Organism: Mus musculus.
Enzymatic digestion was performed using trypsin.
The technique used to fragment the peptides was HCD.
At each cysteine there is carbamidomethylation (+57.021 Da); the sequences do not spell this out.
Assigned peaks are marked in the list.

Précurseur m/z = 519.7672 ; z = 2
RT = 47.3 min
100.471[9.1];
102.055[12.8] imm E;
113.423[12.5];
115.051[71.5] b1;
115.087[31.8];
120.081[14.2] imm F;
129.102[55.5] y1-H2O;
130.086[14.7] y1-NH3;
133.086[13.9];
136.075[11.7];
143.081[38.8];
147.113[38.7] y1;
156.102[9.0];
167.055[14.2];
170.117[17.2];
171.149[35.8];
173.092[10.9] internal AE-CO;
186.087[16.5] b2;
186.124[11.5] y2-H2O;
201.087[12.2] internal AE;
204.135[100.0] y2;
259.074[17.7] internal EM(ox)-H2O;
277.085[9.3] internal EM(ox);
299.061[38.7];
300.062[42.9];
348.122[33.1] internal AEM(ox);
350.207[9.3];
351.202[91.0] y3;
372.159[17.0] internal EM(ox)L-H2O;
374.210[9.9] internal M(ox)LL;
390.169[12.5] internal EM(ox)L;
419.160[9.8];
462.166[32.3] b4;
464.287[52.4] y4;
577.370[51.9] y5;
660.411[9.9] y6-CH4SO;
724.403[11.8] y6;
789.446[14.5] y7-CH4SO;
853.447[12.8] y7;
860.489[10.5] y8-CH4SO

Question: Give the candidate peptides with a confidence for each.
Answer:
1. (carb)-AAEM(ox)LLFGK (0.90)